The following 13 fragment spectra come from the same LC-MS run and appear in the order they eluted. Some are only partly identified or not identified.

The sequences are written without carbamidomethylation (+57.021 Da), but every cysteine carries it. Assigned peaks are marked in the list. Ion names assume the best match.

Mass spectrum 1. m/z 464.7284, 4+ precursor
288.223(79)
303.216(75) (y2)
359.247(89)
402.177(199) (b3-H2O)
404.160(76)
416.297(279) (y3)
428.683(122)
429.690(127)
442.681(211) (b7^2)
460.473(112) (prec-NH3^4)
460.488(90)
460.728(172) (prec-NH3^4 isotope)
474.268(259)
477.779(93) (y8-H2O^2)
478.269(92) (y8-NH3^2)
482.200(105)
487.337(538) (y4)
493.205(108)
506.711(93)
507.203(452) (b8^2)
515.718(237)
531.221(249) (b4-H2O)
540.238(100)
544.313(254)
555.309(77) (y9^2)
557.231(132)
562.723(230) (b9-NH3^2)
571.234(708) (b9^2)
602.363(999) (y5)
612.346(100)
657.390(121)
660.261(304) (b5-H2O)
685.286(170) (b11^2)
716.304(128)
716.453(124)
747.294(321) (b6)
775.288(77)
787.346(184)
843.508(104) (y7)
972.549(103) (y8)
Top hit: QQYEES(-h2o)HEQIDALRK
Confidence: possible, 45%
Runners-up: QQYEE(-h2o)SHEQIDALRK (unlikely, 25%); QQYE(-h2o)ESHEQIDALRK (unlikely, 20%)

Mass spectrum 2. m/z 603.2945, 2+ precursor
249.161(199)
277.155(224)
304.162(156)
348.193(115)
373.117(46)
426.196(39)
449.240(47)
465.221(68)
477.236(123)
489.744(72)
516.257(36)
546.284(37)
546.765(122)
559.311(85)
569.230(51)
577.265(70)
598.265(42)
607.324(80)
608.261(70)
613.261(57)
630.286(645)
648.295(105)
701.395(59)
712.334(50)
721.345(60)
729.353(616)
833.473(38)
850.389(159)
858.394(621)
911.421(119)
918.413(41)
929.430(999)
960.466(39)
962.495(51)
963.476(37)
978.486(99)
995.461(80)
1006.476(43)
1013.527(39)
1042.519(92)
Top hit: no reliable match

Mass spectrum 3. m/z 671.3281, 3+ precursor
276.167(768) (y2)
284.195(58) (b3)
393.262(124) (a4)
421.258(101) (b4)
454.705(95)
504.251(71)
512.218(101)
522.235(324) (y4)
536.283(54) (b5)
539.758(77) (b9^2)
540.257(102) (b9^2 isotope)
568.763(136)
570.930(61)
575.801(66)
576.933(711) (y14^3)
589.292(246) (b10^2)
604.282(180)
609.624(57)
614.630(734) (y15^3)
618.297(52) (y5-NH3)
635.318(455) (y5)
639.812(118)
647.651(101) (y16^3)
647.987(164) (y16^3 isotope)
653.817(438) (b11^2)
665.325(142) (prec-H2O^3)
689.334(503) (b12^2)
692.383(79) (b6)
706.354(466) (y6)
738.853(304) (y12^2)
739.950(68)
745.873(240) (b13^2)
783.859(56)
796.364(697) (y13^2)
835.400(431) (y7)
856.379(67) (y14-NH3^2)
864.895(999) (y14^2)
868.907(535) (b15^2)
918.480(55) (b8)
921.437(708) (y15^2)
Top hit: AVIHDRPECVEALMDSR(me)
Confidence: probable, 85%
Modifications: methylation on R17 | Calculated mass: 2010.9615 Da | Bonds covered: 13 of 16

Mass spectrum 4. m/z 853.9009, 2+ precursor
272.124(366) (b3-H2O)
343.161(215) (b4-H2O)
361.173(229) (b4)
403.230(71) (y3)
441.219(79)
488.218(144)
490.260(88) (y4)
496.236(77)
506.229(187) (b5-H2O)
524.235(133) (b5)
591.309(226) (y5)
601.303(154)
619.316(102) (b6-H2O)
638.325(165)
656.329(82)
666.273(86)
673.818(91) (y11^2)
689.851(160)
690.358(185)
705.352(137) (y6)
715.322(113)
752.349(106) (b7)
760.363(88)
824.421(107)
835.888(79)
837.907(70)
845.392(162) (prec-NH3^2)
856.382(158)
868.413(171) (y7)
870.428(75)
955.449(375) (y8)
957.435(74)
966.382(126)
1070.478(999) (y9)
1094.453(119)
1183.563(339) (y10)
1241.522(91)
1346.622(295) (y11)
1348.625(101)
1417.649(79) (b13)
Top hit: STTAYLDSYNTSIDR
Confidence: confident, 99%
Modifications: none | Calculated mass: 1705.7795 Da | Bonds covered: 10 of 14 | Peptide ends: one end was not made by the enzyme

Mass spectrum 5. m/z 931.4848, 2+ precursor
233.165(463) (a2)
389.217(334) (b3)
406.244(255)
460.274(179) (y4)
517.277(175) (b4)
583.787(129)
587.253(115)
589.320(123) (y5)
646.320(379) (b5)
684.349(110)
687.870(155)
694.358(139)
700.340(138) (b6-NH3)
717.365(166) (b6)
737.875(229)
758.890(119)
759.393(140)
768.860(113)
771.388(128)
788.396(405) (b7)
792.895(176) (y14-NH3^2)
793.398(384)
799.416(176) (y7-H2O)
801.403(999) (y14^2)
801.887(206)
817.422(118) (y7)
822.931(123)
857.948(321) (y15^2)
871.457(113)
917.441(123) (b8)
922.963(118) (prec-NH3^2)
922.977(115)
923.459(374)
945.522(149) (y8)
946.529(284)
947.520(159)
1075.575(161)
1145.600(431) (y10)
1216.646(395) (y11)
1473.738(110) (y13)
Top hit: FIQQEAAEKVEEIEAK
Confidence: confident, 99%
Modifications: none | Calculated mass: 1860.9469 Da | Bonds covered: 11 of 15 | Peptide ends: one end was not made by the enzyme

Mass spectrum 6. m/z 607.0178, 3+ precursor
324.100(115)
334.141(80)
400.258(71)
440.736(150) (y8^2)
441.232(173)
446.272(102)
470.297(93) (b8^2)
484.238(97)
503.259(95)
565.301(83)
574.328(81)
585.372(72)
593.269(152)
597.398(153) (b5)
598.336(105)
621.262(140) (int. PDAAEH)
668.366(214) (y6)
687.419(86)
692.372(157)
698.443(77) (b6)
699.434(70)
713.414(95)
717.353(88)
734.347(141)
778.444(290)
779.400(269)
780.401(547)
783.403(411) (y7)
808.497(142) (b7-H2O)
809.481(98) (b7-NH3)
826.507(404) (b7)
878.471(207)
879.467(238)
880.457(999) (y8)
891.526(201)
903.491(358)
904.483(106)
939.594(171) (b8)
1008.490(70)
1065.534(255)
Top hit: LKEIITQIPDAAEHIK
Confidence: probable, 90%
Modifications: none | Calculated mass: 1818.0251 Da | Bonds covered: 6 of 15 | Peptide ends: one end was not made by the enzyme

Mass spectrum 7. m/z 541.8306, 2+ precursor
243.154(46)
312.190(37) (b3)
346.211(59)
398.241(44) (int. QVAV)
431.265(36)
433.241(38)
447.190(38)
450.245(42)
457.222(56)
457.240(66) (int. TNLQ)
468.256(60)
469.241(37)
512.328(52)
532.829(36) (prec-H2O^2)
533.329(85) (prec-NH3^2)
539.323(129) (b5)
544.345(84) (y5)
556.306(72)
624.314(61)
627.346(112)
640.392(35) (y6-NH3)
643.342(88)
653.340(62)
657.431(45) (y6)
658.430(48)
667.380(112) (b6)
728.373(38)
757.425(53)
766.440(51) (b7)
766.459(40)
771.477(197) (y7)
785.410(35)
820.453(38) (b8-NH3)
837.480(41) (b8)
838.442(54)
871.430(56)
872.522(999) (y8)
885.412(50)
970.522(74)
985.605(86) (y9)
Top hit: PLTNLQVAVK
Confidence: confident, 99%
Modifications: none | Calculated mass: 1081.6495 Da | Bonds covered: 8 of 9 | Peptide ends: one end was not made by the enzyme

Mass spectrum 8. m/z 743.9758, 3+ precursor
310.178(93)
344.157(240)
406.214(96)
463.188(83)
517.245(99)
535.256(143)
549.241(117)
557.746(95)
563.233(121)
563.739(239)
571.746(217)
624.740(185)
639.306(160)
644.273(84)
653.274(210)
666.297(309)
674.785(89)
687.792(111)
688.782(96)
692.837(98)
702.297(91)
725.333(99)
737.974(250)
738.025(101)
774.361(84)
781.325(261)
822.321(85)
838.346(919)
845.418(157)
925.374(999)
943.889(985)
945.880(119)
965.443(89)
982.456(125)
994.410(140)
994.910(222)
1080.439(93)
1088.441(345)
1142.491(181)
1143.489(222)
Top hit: unidentified

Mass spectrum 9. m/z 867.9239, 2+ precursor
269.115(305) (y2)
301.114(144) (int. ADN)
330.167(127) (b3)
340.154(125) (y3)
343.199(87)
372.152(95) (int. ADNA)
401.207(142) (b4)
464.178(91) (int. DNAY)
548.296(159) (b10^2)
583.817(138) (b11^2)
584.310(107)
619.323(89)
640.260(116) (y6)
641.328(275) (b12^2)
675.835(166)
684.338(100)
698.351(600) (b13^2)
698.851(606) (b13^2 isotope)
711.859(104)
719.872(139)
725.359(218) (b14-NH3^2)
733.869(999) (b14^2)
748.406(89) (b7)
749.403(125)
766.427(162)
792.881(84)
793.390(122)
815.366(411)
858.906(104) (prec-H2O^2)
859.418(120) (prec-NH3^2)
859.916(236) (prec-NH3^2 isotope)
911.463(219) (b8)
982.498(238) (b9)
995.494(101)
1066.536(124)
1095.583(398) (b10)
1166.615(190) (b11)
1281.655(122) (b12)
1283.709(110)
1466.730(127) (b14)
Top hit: TEVAPHLYAIADNAYS
Confidence: confident, 99%
Modifications: none | Calculated mass: 1733.8261 Da | Bonds covered: 10 of 15 | Peptide ends: one end was not made by the enzyme

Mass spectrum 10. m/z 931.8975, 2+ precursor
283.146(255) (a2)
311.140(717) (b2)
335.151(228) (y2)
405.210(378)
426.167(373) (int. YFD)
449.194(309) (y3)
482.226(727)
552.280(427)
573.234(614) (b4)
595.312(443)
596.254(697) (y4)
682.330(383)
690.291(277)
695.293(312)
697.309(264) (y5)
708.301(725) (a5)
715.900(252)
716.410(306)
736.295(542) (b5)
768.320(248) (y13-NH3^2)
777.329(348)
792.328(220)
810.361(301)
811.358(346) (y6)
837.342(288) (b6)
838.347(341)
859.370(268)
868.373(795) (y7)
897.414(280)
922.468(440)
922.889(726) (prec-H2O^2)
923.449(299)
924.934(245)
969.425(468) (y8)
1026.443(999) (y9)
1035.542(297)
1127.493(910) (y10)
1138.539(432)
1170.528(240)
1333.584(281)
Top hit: FYFDYTGTGNTFNCR
Confidence: likely, 75%

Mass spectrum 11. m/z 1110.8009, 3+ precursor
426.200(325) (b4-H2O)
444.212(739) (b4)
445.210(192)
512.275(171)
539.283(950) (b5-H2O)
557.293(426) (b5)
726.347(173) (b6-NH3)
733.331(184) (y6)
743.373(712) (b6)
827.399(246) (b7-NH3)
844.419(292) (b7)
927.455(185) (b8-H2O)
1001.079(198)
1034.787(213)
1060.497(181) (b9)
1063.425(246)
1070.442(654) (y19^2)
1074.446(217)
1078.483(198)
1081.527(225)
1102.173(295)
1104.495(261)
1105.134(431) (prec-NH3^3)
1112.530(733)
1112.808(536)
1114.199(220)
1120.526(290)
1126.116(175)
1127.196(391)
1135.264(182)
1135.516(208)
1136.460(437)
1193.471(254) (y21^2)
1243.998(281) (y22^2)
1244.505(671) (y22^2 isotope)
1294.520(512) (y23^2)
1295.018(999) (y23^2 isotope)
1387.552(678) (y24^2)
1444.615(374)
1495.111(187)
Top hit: DNLTLWTTDMPGDNDNAHN(deam)EVQDVDDEQK
Confidence: unlikely, 30%
Runners-up: DNLTLWTTDMPGDNDN(deam)AHNEVQDVDDEQK (unlikely, 20%); DNLTLWTTDMPGDN(deam)DNAHNEVQDVDDEQK (unlikely, 20%); DNLTLWTTDMPGDNDNAHNEVQ(deam)DVDDEQK (unlikely, 15%)

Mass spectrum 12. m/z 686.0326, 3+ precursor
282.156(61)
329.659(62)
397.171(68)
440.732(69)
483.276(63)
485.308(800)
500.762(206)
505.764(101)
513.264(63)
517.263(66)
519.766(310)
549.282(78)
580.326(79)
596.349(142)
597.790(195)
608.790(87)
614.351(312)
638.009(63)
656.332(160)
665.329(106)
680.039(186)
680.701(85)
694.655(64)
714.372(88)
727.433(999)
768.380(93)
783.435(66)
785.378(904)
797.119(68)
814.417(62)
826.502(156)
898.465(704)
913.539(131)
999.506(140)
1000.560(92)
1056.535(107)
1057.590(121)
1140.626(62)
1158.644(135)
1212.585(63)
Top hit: no confident match

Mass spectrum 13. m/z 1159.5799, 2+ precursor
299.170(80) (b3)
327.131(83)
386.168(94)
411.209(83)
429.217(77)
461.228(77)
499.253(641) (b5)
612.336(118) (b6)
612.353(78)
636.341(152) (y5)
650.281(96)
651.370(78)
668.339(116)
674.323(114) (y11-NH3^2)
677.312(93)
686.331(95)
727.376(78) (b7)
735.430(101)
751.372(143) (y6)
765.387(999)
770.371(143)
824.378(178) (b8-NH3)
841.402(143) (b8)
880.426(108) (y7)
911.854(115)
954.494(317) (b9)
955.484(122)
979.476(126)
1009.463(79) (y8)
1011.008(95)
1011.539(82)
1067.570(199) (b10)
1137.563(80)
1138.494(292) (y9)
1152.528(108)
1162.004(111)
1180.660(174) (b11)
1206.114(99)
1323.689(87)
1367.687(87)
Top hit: AINEALN(deam)NLLIEEEDYQGLR
Confidence: possible, 50%
Runners-up: AINEALNN(deam)LLIEEEDYQGLR (possible, 45%)

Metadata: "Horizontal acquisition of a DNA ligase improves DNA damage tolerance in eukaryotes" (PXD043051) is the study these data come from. The material is from Adineta vaga. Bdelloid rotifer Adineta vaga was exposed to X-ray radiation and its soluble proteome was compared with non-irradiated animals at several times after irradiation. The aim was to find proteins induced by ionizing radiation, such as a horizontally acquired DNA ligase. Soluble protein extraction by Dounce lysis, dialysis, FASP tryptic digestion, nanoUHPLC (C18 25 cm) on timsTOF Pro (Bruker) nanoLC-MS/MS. Conditions of this sample: material: whole animal soluble protein extract. The digestion used trypsin. Instrument = timsTOF Pro.